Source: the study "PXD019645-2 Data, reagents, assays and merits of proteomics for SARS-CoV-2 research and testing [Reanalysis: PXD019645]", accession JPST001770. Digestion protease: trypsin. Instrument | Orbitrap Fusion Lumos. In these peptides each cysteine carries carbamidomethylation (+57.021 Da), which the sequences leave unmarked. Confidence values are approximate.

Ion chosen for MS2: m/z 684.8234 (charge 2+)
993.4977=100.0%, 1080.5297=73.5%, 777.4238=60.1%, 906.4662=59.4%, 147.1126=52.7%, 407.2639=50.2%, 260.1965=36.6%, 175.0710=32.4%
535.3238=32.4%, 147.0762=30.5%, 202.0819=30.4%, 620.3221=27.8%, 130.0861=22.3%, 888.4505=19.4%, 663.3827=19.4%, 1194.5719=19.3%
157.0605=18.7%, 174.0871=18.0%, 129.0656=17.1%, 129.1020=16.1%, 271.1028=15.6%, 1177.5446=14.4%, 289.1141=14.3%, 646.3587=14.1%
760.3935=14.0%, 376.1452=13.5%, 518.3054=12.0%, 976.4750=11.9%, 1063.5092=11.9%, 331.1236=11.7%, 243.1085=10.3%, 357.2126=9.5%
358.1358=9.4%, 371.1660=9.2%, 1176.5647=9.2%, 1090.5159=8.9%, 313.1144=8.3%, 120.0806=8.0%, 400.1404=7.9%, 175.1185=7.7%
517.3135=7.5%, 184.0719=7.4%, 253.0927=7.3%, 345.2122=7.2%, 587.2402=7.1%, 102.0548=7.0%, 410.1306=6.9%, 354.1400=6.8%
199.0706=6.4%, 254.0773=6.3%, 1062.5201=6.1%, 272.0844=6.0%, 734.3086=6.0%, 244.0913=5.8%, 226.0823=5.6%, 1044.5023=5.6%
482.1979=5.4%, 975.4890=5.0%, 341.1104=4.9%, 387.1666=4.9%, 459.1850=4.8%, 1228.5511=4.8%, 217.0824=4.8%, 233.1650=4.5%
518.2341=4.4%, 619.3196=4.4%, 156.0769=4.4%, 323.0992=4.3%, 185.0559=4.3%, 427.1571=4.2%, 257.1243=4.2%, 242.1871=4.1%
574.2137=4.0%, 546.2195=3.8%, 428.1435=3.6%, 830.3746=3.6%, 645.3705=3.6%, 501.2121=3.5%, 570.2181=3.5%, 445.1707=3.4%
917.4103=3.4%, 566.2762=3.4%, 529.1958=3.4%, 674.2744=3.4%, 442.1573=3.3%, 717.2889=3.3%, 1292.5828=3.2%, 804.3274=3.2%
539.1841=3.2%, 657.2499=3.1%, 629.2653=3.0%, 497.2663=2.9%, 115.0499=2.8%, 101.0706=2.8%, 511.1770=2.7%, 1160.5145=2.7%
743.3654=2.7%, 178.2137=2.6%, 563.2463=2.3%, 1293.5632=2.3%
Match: SSNSSENQQFLK
Estimated probability: 99%
PTMs: none | Calculated mass: 1367.6317 Da | Bond coverage: 10 of 11 | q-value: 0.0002 | Residues whose order the peaks leave open: none
What each peak is:
y1: 147.11
y2: 260.20
y3: 407.26
y4: 535.32
y5: 663.38
y6: 777.42
y7: 906.47
y8: 993.50
y9: 1080.53
y10: 1194.57
b2: 175.07
b3: 289.11
b4: 376.15
y1-H2O: 129.10
y1-NH3: 130.09
y2-H2O: 242.19
y4-H2O: 517.31
y5-NH3: 646.36
y6-NH3: 760.39
y7-H2O: 888.45
y8-H2O: 975.49
y8-NH3: 976.48
y9-H2O: 1062.52
y9-NH3: 1063.51
y10-H2O: 1176.56
y10-NH3: 1177.54
b2-H2O: 157.06
b3-H2O: 271.10
b3-NH3: 272.08
b4-H2O: 358.14
b5-H2O: 445.17
b6-H2O: 574.21
a2: 147.08
internal SN-CO: 174.09
internal SN-H2O: 184.07
internal SE-H2O: 199.07
internal SN: 202.08
internal SE: 217.08
internal EN-H2O: 226.08
internal NQ: 243.11
internal EN: 244.09
internal QQ: 257.12
internal SEN-H2O: 313.11
internal SEN: 331.12
internal NQQ: 371.17
internal SENQ: 459.19
internal NQQF: 518.23
imm(Q): 101.07
imm(E): 102.05
imm(F): 120.08